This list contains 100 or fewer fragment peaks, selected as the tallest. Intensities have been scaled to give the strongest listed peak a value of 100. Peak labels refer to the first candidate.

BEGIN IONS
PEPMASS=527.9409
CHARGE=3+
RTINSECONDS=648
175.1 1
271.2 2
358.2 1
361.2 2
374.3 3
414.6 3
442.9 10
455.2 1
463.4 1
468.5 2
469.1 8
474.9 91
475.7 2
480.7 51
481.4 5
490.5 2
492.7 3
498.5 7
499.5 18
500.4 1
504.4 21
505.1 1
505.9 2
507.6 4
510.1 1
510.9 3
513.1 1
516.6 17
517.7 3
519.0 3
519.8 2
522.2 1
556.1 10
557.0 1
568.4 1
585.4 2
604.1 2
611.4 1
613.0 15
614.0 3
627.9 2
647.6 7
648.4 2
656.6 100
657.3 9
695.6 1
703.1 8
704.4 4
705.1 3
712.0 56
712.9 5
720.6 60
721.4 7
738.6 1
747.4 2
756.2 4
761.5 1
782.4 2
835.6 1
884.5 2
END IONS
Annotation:
- y3, 361.2
- y6, 747.4
- y6++, 374.3
- y7++, 442.9
- y8++, 499.5
- y9++, 556.1
- y10++, 613.0
- y11++, 656.6
- y12++, 720.6
- y12+++, 480.7
- y13++, 756.2
- y13+++, 504.4
- b3, 271.2
- b10++, 519.0
- b13++, 704.4
ID: AAQSNLIHSNK(+57.02)ADR - 0.85; or anything else - 0.15
Mods: carbamidomethylation on K11
Share of listed intensity explained: 52%
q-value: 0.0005
From protein: Small ribosomal subunit protein bS20 (rpsT, A6QHC8)
Residues: 60-73
Order not shown by the fragments: S9-N10, A12-D13

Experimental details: The sample derives from Staphylococcus aureus subsp. aureus str. Newman. Recorded for this sample: strain: Newman; material: cells; medium: chemically defined medium without methionine; treatment: methionine addition after methionine deprivation; dose: 10 mM methionine; time: 240 min after methionine addition; method: Orbitrap Elite, label-free. Protease for the digest: trypsin. The peptide ions were fragmented by CID. Low-resolution MS/MS; allow 0.5 m/z on fragment masses.